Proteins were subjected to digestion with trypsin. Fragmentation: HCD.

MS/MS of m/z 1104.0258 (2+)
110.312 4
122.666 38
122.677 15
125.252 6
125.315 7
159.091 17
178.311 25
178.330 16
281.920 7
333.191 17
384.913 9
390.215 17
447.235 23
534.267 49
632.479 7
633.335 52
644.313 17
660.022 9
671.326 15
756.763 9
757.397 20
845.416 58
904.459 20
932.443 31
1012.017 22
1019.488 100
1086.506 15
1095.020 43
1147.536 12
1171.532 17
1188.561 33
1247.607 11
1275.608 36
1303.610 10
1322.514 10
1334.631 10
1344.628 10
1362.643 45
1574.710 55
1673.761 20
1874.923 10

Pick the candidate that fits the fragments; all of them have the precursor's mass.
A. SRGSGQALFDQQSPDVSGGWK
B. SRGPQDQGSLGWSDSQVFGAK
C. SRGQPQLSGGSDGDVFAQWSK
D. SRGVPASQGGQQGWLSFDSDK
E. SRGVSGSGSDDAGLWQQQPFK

A (SRGSGQALFDQQSPDVSGGWK). b and y ions matched in the spectrum: 18 for A, 0 for B, 0 for C, 0 for D and 0 for E.

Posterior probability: 99%
Fragment annotation: 1019.488 (b10); 845.416 (y8); 1574.710 (b15); 633.335 (y6); 534.267 (y5); 1362.643 (b13); 1095.020 (parent-H2O++); 1275.608 (b12); 1188.561 (y11); 932.443 (y9); 447.235 (y4); 904.459 (b9); 757.397 (b8); 1673.761 (b16); 333.191 (y2); 644.313 (b7); 159.091 (imm(W)); 1171.532 (y11-NH3); 390.215 (y3); 1147.536 (b11); 1247.607 (a12); 1303.610 (y12); 1344.628 (b13-H2O)